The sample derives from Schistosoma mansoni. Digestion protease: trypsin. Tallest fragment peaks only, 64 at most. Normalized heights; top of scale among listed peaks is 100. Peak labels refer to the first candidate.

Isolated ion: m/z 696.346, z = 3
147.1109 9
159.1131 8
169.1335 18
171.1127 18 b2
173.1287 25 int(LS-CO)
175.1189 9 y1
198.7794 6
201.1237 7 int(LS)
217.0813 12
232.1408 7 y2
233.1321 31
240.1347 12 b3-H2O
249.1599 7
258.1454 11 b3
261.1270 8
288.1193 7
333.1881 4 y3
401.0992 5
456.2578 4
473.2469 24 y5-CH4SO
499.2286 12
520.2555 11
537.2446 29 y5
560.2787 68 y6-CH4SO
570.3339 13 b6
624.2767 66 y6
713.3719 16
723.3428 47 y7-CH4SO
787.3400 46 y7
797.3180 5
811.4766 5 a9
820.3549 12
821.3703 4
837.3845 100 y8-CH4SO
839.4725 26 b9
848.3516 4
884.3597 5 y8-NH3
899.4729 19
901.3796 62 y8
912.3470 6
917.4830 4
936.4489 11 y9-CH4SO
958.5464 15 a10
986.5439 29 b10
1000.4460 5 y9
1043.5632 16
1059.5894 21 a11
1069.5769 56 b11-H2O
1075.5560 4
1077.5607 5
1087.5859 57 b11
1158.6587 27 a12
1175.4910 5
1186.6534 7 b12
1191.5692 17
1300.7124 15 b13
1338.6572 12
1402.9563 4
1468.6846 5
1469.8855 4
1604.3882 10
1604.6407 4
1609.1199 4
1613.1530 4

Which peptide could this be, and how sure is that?
GLSVGRPTAFTVNYSGM[+15.9949]TGR
ID confidence: 0.90

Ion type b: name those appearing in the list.
b2, b3, b6, b9, b10, b11, b12 and b13.